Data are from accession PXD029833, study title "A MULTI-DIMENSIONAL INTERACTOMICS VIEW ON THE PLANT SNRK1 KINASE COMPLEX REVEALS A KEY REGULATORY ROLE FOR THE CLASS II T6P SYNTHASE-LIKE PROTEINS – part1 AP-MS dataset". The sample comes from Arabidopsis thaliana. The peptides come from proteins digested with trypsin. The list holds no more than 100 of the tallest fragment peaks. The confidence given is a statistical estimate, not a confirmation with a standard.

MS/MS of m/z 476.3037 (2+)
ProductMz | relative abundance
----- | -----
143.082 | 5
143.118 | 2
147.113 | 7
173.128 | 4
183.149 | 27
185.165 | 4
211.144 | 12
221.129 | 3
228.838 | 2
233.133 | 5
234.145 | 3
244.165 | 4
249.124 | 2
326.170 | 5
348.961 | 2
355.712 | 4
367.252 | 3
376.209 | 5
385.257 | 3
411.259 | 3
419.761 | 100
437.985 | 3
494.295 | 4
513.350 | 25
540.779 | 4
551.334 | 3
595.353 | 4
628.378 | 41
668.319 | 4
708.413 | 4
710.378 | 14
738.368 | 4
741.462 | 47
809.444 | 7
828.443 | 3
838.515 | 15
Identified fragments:
147.113  y1
183.149  a2
211.144  b2
244.165  y2
326.170  int(PLD)
419.761  y7++
513.350  y4
595.353  int(PLDLR)
628.378  y5
741.462  y6
838.515  y7
Match: LPLDLRPK
How sure: 98%
Mods: none
Elemental formula: C44H78N12O11
Intensity explained: 74%
Precursor neutral mass: 950.593 Da
Peptide ends: one end was not made by the enzyme
Stretches of unproven order: L5-R6